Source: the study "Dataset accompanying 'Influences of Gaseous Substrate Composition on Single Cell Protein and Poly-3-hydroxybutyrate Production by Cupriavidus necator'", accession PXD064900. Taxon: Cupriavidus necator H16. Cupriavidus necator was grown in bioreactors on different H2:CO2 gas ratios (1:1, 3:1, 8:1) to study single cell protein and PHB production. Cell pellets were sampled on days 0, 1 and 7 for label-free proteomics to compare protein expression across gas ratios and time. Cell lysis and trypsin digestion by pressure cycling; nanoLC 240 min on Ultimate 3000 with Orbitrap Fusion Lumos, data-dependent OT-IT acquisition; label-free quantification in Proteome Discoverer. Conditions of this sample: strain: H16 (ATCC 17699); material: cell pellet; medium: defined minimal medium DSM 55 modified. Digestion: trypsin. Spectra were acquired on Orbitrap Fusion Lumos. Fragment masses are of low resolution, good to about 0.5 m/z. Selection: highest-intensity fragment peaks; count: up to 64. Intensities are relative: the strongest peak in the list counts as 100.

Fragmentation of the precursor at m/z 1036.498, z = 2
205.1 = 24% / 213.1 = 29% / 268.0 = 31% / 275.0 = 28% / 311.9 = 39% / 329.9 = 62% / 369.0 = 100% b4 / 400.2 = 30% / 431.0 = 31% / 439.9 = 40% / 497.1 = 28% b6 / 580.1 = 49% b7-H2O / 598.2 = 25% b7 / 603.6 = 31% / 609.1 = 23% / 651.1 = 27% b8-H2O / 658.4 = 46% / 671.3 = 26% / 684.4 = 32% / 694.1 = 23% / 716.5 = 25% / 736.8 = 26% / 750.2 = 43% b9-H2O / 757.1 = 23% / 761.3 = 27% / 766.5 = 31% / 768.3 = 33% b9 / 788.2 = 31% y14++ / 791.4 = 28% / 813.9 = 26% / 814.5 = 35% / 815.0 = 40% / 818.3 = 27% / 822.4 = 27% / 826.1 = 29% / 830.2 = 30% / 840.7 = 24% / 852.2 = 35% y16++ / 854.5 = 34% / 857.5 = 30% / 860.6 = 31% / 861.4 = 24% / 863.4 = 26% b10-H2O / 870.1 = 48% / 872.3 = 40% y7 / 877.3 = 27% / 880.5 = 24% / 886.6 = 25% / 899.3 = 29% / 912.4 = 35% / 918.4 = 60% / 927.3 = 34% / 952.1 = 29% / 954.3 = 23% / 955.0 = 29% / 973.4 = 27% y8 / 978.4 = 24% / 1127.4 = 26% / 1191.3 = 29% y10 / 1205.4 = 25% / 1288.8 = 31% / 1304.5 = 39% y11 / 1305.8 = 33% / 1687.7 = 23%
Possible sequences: {"(pyro)-QAADAGTAVLM(ox)ATHDLFNAR": "probable, 90%"}
PTMs: cyclisation to pyroglutamate on the N-terminus and oxidation on M11; Calculated monoisotopic mass: 2070.9793 Da; Explained intensity: 26%; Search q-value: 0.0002; Protein match: ABC transporter ATP-binding protein (H16_B2119, Q0JZC3); Species: Cupriavidus necator; Observed mass: 2070.981 Da; Residues the ladder does not order: Q1-D4, A5-G6, A8-V9, M11-A12, H14-R20